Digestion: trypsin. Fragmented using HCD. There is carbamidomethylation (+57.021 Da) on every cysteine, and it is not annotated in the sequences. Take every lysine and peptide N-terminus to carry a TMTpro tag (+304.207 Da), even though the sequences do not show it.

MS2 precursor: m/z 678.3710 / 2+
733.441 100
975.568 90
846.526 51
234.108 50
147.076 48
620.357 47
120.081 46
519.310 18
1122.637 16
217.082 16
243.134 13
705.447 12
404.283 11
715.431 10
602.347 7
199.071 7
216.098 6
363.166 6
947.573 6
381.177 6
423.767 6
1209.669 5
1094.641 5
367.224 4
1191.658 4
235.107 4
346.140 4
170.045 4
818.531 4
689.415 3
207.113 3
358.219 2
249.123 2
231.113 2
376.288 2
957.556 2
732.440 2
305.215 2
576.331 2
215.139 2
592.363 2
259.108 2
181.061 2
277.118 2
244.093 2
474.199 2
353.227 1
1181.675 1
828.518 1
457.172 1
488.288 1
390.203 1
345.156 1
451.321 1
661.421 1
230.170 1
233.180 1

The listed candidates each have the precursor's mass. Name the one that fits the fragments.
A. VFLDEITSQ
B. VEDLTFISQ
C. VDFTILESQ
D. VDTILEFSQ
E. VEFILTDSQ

Option D, VDTILEFSQ. The number of matched b and y ions is 5 for A, 5 for B, 6 for C, 11 for D and 5 for E.

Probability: 0.99
Marked peaks:
m/z 147.076: y1 +Q
m/z 234.108: y2 +S
m/z 381.177: y3 +F
m/z 404.283: b1 +V
m/z 519.310: b2 +D
m/z 620.357: b3 +T
m/z 733.441: b4 +I
m/z 846.526: b5 +L
m/z 975.568: b6 +E
m/z 1122.637: b7 +F
m/z 1209.669: b8 +S
m/z 216.098: y2-H2O
m/z 217.082: y2-NH3
m/z 363.166: y3-H2O
m/z 602.347: b3-H2O
m/z 715.431: b4-H2O
m/z 828.518: b5-H2O
m/z 957.556: b6-H2O
m/z 1191.658: b8-H2O
m/z 376.288: a1
m/z 592.363: a3
m/z 705.447: a4
m/z 818.531: a5
m/z 947.573: a6
m/z 1094.641: a7
m/z 1181.675: a8
m/z 207.113: FS-CO internal
m/z 215.139: TI internal
m/z 235.107: FS internal
m/z 243.134: LE internal
m/z 249.123: EF-CO internal
m/z 259.108: EF-H2O internal
m/z 277.118: EF internal
m/z 390.203: LEF internal
m/z 120.081: immonium F
m/z 305.215: tag ion